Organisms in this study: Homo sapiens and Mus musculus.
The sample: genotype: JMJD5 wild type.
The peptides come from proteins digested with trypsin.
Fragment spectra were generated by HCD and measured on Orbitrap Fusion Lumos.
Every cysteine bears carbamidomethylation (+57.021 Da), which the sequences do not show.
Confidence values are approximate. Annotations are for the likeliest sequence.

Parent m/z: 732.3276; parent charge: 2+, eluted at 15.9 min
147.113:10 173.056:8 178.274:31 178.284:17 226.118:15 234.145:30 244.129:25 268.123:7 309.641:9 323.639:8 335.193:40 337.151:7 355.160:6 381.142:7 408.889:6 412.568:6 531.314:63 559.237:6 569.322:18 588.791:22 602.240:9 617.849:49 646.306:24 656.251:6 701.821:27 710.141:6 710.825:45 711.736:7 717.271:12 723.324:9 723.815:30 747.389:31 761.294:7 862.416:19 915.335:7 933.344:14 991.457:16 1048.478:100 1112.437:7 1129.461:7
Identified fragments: {"y1 +K": 147.113, "y2 +S": 234.145, "y3 +T": 335.193, "y5 +PV": 531.314, "y7 +SE": 747.389, "y8 +D": 862.416, "y9 +E": 991.457, "y10 +G": 1048.478, "y11^2+ +K": 588.791, "y12^2+ +D": 646.306, "b1 +[Carbamyl]-E": 173.056, "b5": 602.240, "b6 +D": 717.271, "b8 +SE": 933.344, "b10 +PV": 1129.461, "b8-H2O": 915.335, "b10-NH3": 1112.437, "p-H2O^2+": 723.324, "p-NH3^2+": 723.815, "internal DK": 244.129}
Assignment: [Carbamyl]-EDKGEDSEPVTSK - 90%
Mods: carbamylation on the N-terminus
Calculated mass: 1462.6423 Da
Backbone bonds with an ion: 10 of 12
Protein match: Protein enabled homolog (ENAH, Q8N8S7)
Location: 471-483
Taxon: Homo sapiens
Neutral mass: 1462.641 Da
Order not fixed by the main ion series: S7-E8, P9-V10